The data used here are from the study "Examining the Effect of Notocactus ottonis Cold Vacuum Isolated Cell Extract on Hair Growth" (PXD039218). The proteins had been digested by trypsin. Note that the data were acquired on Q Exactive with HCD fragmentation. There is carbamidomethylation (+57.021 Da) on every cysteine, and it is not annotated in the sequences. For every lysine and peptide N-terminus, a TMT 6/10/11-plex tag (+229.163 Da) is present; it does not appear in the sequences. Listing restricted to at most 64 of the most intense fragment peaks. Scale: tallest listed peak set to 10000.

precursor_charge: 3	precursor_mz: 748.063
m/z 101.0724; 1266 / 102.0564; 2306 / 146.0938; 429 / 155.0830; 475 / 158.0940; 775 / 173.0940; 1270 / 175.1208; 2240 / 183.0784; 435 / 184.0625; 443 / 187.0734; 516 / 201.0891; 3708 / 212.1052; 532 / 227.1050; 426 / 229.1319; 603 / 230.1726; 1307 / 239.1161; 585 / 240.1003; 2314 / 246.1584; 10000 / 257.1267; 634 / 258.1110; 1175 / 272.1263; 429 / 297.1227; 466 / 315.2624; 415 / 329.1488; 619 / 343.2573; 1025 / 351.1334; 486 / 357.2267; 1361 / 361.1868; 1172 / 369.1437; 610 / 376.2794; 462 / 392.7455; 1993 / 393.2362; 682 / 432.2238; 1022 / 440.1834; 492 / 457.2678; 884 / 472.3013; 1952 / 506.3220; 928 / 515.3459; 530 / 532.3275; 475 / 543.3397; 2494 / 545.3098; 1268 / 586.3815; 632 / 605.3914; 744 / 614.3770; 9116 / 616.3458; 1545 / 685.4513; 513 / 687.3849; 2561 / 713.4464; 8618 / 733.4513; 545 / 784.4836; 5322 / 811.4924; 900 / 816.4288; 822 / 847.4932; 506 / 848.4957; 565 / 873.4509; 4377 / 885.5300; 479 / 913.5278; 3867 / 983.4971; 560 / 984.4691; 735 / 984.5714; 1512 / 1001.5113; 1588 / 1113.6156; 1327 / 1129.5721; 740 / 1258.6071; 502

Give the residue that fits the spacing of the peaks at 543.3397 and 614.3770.
The difference is 71.0373, which corresponds to alanine (A), residue mass 71.0371.

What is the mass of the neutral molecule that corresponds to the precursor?
It is 2241.167 Da, since (m/z − 1.00728) × 3 gives that value.

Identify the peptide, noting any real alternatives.
LEAAVAEAEQQGEAALADAR
How sure: very strong, 99%

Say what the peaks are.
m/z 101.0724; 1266 [immonium Q] / 102.0564; 2306 [immonium E] / 146.0938; 429 [none] / 155.0830; 475 [none] / 158.0940; 775 [y1-NH3] / 173.0940; 1270 [int(EA-CO)] / 175.1208; 2240 [y1] / 183.0784; 435 [int(EA-H2O)] / 184.0625; 443 [none] / 187.0734; 516 [int(GE)] / 201.0891; 3708 [int(EA)] / 212.1052; 532 [none] / 227.1050; 426 [none] / 229.1319; 603 [y2-NH3] / 230.1726; 1307 [tag ion] / 239.1161; 585 [none] / 240.1003; 2314 [int(EQ-H2O)] / 246.1584; 10000 [y2] / 257.1267; 634 [int(QQ)] / 258.1110; 1175 [int(EQ)] / 272.1263; 429 [int(EAA)] / 297.1227; 466 [none] / 315.2624; 415 [a1] / 329.1488; 619 [int(AEQ)] / 343.2573; 1025 [b1] / 351.1334; 486 [none] / 357.2267; 1361 [none] / 361.1868; 1172 [y3] / 369.1437; 610 [none] / 376.2794; 462 [none] / 392.7455; 1993 [none] / 393.2362; 682 [none] / 432.2238; 1022 [y4] / 440.1834; 492 [none] / 457.2678; 884 [none] / 472.3013; 1952 [b2] / 506.3220; 928 [none] / 515.3459; 530 [a3] / 532.3275; 475 [none] / 543.3397; 2494 [b3] / 545.3098; 1268 [y5] / 586.3815; 632 [a4] / 605.3914; 744 [none] / 614.3770; 9116 [b4] / 616.3458; 1545 [y6] / 685.4513; 513 [a5] / 687.3849; 2561 [y7] / 713.4464; 8618 [b5] / 733.4513; 545 [none] / 784.4836; 5322 [b6] / 811.4924; 900 [none] / 816.4288; 822 [y8] / 847.4932; 506 [none] / 848.4957; 565 [none] / 873.4509; 4377 [y9] / 885.5300; 479 [a7] / 913.5278; 3867 [b7] / 983.4971; 560 [y10-H2O] / 984.4691; 735 [none] / 984.5714; 1512 [b8] / 1001.5113; 1588 [y10] / 1113.6156; 1327 [b9] / 1129.5721; 740 [y11] / 1258.6071; 502 [y12]

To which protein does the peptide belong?
Keratin, type II cuticular Hb5 (Krt85, Q9Z2T6, Mus musculus), residues 363 to 382.

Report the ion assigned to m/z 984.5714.
The ion at m/z 984.5714 is b8, corresponding to the first 8 residues (LEAAVAEA), charge 1+.